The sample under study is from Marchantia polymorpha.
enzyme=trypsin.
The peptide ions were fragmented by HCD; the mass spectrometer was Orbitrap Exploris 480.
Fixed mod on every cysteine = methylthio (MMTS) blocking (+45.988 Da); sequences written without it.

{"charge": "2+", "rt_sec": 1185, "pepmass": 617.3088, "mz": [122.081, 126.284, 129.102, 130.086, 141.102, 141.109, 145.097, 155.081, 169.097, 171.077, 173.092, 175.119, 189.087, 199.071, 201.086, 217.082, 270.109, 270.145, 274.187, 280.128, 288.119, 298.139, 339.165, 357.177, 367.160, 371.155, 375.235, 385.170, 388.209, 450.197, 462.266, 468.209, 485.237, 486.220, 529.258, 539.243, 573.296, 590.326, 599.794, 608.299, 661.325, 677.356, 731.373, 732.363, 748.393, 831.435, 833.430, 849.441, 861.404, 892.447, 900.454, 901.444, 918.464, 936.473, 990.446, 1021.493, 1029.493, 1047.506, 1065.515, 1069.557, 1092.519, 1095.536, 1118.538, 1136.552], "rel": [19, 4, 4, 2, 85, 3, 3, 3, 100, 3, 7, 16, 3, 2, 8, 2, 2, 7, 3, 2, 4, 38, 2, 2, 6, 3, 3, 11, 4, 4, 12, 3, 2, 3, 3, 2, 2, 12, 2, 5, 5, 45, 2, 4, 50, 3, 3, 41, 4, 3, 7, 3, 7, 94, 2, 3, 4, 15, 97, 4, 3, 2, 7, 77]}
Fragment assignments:
y1 175.119
y2 274.187
y3 375.235
y4 462.266
y5 590.326
y6 677.356
y7 748.393
y8 849.441
y9 936.473
y10 1065.515
y11 1136.552
b2 169.097
b3 298.139
b4 385.170
b5 486.220
y5-NH3 573.296
y7-NH3 731.373
y8-H2O 831.435
y9-H2O 918.464
y10-H2O 1047.506
y11-H2O 1118.538
b3-H2O 280.128
b4-H2O 367.160
b5-H2O 468.209
b6-H2O 539.243
a2 141.102
a3 270.145
a4 357.177
parent-H2O^2+ 608.299
TA-CO internal 145.097
TA-H2O internal 155.081
ST-H2O internal 171.077
TA internal 173.092
ST internal 189.087
ES-H2O internal 199.071
AE internal 201.086
ES internal 217.082
AES-H2O internal 270.109
AES internal 288.119
Proposed sequence: PAESTASQSTVR
Conf.: very strong
Competing matches: none
Modifications: none | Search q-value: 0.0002 | Order not fixed by the main ion series: none